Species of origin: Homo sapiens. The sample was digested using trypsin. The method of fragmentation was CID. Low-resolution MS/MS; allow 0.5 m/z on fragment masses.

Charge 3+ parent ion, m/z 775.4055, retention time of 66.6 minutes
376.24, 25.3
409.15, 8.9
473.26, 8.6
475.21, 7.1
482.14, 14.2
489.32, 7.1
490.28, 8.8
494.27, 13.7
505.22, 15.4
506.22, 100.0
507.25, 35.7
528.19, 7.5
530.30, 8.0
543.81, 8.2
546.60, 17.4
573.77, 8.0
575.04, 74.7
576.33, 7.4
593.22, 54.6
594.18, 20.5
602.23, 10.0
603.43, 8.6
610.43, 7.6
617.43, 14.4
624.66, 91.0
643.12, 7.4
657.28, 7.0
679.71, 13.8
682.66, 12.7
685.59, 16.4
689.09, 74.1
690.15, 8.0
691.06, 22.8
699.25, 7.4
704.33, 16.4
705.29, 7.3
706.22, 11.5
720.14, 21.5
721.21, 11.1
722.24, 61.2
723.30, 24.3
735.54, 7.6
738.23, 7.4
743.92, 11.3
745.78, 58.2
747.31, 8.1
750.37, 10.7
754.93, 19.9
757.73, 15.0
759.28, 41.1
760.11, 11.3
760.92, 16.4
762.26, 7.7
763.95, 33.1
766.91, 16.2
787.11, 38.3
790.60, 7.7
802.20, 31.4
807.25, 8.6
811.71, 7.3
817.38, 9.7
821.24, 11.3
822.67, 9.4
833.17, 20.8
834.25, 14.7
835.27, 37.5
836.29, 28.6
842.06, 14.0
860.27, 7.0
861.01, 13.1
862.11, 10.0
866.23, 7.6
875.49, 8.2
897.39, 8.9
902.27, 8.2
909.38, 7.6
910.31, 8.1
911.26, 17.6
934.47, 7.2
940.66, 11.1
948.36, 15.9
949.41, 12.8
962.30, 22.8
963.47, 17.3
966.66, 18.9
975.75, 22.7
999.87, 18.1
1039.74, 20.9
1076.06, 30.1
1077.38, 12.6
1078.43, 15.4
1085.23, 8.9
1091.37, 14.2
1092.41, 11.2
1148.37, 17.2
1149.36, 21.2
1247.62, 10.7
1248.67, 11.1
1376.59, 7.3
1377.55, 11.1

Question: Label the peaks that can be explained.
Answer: [(506.22, "y4"), (624.66, "b9^2"), (689.09, "b10^2"), (722.24, "y6"), (745.78, "b11^2"), (593.22, "y5"), (835.27, "y7"), (507.25, "y4 13C"), (802.20, "b12^2"), (723.30, "y6 13C"), (962.30, "b6"), (720.14, "b4"), (833.17, "b5"), (594.18, "y5 13C"), (963.47, "b6 13C"), (1148.37, "b8"), (948.36, "y8"), (617.43, "y11^2"), (1091.37, "b7"), (494.27, "b2"), (1077.38, "y9"), (1092.41, "b7 13C"), (721.21, "b4 13C"), (1247.62, "b9"), (409.15, "y3"), (866.23, "b13^2"), (1376.59, "b10")]

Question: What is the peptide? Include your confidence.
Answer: [TMT6plex]-TYPELEEGVELLESPPHR
How sure: firm, 99%